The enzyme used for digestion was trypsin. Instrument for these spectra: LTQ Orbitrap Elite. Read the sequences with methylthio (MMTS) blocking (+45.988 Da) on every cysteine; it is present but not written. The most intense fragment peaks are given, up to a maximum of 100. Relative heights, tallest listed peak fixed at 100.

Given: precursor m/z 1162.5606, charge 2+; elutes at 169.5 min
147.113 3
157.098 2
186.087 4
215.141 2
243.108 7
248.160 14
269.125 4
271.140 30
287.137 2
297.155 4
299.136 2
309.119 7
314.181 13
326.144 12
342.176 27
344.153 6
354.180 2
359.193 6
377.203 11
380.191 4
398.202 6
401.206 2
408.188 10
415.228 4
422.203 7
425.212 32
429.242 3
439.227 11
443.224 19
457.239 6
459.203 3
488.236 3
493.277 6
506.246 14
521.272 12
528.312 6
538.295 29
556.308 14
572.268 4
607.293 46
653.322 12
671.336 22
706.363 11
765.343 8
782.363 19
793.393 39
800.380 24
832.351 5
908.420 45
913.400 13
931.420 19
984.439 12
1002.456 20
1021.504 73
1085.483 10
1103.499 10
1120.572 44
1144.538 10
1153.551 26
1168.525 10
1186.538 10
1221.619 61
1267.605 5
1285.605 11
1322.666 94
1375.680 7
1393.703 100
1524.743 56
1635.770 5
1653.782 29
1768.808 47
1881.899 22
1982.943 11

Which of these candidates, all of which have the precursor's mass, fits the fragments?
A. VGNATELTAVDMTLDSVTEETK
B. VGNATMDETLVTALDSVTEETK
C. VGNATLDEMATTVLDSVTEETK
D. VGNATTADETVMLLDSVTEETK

C. The b and y ion matches total 16 for A, 15 for B, 28 for C and 15 for D.

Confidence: 0.99
Assignments: 1393.703 (y13), 1322.666 (y12), 1021.504 (y9), 1221.619 (y11), 1524.743 (y14), 1768.808 (y16), 607.293 (y5), 908.420 (y8), 1120.572 (y10), 793.393 (y7), 425.212 (b5-H2O), 271.140 (b3), 538.295 (b6-H2O), 1653.782 (y15), 342.176 (b4), 1153.551 (parent-H2O++), 800.380 (b8), 1881.899 (y17), 671.336 (b7), 1002.456 (b10), 931.420 (b9), 443.224 (b5), 782.363 (b8-H2O), 248.160 (y2), 506.246 (y4), 556.308 (b6), 913.400 (b9-H2O), 314.181 (a4), 984.439 (b10-H2O), 653.322 (b7-H2O), 1285.605 (b13-H2O), 1982.943 (y18), 377.203 (y3), 706.363 (y6), 1103.499 (b11), 1186.538 (b12-H2O), 1085.483 (b11-H2O), 243.108 (int. GNA), 359.193 (y3-H2O), 528.312 (a6), 1635.770 (y15-H2O), 415.228 (a5), 269.125 (int. NAT-H2O), 186.087 (int. NA), 488.236 (y4-H2O), 147.113 (y1), 157.098 (b2), 401.206 (int. ATLD), 287.137 (int. NAT), 215.141 (int. TL)